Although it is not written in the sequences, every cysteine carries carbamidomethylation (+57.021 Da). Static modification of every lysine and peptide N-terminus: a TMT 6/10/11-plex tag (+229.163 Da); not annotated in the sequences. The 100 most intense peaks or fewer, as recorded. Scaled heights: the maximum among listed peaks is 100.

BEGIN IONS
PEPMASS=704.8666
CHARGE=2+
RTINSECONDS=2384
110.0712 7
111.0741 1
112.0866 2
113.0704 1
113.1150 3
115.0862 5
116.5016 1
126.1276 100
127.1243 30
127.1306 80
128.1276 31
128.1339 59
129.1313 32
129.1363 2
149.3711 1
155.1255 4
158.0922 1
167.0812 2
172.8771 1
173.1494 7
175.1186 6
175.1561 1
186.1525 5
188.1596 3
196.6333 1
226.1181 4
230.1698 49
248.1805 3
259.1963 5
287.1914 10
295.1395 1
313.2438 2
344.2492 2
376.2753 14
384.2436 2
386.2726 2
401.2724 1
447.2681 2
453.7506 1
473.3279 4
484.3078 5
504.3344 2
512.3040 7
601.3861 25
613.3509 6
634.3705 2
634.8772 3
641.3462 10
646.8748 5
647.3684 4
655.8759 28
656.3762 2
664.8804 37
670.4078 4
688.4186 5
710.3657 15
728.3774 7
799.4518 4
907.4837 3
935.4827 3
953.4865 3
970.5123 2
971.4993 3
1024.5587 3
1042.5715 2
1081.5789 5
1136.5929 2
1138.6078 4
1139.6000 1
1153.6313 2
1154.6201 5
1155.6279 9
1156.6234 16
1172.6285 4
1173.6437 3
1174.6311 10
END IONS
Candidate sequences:
1. GPQES[+79.9663]PQK | 99%
Calculated mass: 1407.7165 Da | Precursor mass error: +1.5 ppm | Intensity explained: 71% | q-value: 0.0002 | Order not fixed by the main ion series: none
What each peak is: 126.1276 tag reporter | 127.1243 tag reporter | 127.1306 tag reporter | 128.1276 tag reporter | 128.1339 tag reporter | 129.1313 tag reporter | 129.1363 tag reporter | 230.1698 intact tag | 259.1963 a1 | 287.1914 b1 | 376.2753 y1 | 384.2436 b2 | 484.3078 a3 | 504.3344 y2 | 512.3040 b3 | 601.3861 y3 | 613.3509 a4 | 641.3462 b4 | 655.8759 precursor-H3PO4^2 | 656.3762 precursor-H3PO4^2 isotope | 670.4078 y4-H3PO4 | 710.3657 b5-H3PO4 | 799.4518 y5-H3PO4 | 935.4827 b7-H3PO4 | 1024.5587 y7-H3PO4

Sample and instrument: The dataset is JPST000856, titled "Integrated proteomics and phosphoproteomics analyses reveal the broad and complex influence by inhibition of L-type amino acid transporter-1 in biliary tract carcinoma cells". The analysed material came from Homo sapiens. Recorded for this sample: strain: HuCCT1; material: biliary tract cancer cells; extract: IMAC phosphopeptide enrichment. The proteins underwent trypsin digestion. Instrument of acquisition: Q Exactive.